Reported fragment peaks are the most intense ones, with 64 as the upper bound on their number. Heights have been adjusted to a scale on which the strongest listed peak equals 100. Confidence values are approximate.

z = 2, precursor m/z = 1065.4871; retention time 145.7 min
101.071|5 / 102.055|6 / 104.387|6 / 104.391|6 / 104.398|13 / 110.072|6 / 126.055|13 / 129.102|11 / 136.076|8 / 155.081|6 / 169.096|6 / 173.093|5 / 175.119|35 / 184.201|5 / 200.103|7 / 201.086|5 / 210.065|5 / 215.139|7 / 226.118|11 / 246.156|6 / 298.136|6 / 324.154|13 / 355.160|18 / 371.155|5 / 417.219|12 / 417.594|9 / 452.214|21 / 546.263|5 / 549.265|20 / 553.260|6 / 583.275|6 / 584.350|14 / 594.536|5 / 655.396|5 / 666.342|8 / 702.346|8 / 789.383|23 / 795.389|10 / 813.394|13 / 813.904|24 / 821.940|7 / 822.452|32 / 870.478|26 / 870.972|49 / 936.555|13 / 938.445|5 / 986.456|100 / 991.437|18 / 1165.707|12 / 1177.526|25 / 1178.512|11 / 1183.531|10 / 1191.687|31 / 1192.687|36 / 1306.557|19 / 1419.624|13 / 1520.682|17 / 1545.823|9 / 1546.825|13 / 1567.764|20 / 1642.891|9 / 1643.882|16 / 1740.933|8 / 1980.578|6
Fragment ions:
101.071	immonium Q
102.055	immonium E
175.119	y1
324.154	PPE internal
355.160	PEQ internal
417.219	y4
452.214	PPEQ internal
546.263	y5
553.260	PPEQT internal
666.342	PPEQTL internal
702.346	y7
789.383	y8
986.456	y18++
991.437	y10
1177.526	y11
1306.557	y12
1419.624	y13
1520.682	y14
Best hit: ASPPEQTLEWSDSGVEGANR
P(correct): 99%
Formula: C89H136N26O35; Explained intensity: 39%; Cleavages seen: 11 of 19; Protein: Leucine--tRNA ligase (leuS, Q7WH33); Taxon: Bordetella bronchiseptica; Neutral mass: 2128.960 Da; Cleavage: one end was not made by the enzyme; Order not shown by the fragments: A1-S2, P3-Q6, S11-D12, G14-V15, G17-N19

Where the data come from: The sample was sourced from Bordetella bronchiseptica. The study examines how Bordetella species cope with copper excess. Bacteria grown in Stainer-Scholte medium with or without 2 mM CuSO4 were analysed by shotgun proteomics of soluble and insoluble fractions to find copper-induced proteins. Protease: trypsin. The mass spectrometer used for acquisition was Q Exactive.